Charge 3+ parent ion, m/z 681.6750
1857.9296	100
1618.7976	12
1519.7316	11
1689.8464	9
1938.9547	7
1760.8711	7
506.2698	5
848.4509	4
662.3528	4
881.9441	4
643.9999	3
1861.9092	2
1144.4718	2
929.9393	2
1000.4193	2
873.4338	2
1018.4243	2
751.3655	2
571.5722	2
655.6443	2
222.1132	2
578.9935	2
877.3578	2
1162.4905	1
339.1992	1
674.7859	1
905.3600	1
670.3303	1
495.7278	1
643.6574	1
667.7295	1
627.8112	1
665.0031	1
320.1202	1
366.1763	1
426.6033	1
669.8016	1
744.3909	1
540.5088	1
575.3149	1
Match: NAPAAVYELEHWGVPFSR (confidence 90%)
PTMs: none
Calculated mass: 2042.0010 Da
Share of listed intensity explained: 75%
Cleavages seen: 9 of 17
Protein: Succinate dehydrogenase flavoprotein subunit (CCNA_03642, A0A0H3CCQ9)
Precursor neutral mass: 2042.003 Da
Fragment matches:
1857.9296	100 = y16
1618.7976	12 = y13
1519.7316	11 = y12
1689.8464	9 = y14
1938.9547	7 = unassigned
1760.8711	7 = y15
506.2698	5 = y4
848.4509	4 = y7
662.3528	4 = y6
881.9441	4 = unassigned
643.9999	3 = unassigned
1861.9092	2 = unassigned
1144.4718	2 = unassigned
929.9393	2 = unassigned
1000.4193	2 = unassigned
873.4338	2 = unassigned
1018.4243	2 = unassigned
751.3655	2 = y12-18(2+)
571.5722	2 = unassigned
655.6443	2 = unassigned
222.1132	2 = unassigned
578.9935	2 = unassigned
877.3578	2 = unassigned
1162.4905	1 = unassigned
339.1992	1 = int. PAAV
674.7859	1 = unassigned
905.3600	1 = unassigned
670.3303	1 = b7-17
495.7278	1 = unassigned
643.6574	1 = y17(3+)
667.7295	1 = unassigned
627.8112	1 = unassigned
665.0031	1 = unassigned
320.1202	1 = unassigned
366.1763	1 = unassigned
426.6033	1 = unassigned
669.8016	1 = unassigned
744.3909	1 = unassigned
540.5088	1 = unassigned
575.3149	1 = unassigned

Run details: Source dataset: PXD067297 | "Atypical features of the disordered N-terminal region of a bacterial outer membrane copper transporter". The specimen is from Caulobacter vibrioides NA1000. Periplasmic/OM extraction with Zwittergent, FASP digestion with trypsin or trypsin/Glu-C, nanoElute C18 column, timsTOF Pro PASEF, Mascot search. Sample conditions: strain: NA1000; medium: PYE. Proteolysis was carried out with trypsin. The peptides were measured on timsTOF Pro.